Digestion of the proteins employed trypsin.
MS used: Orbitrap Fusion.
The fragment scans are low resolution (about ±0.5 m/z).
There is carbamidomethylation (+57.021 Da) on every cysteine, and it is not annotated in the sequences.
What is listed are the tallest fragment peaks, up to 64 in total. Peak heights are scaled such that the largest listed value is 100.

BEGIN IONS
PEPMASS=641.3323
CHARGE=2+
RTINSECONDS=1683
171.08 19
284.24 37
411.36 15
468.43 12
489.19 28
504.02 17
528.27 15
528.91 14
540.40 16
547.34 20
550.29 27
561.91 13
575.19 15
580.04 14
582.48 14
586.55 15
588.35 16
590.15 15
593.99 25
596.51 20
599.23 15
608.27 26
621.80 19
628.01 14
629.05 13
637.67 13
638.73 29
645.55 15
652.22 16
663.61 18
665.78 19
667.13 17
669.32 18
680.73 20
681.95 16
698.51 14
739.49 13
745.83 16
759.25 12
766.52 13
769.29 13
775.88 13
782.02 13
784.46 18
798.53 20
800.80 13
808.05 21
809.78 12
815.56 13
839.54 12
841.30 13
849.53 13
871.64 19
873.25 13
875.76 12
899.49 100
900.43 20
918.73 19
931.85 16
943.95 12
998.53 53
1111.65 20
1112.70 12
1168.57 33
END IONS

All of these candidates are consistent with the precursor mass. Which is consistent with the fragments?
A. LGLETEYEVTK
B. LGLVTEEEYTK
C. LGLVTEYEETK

LGLVTEEEYTK, listed as B. Matching the b and y ions to the spectrum gives 5 for A, 11 for B and 8 for C.

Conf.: very strong
Labelled peaks:
- b2, 171.08
- b3, 284.24
- y3, 411.36
- y4, 540.40
- y5, 669.32
- y6, 798.53
- b8, 871.64
- y7, 899.49
- y7 13C, 900.43
- y8, 998.53
- y9, 1111.65
- y9 13C, 1112.70
- y10, 1168.57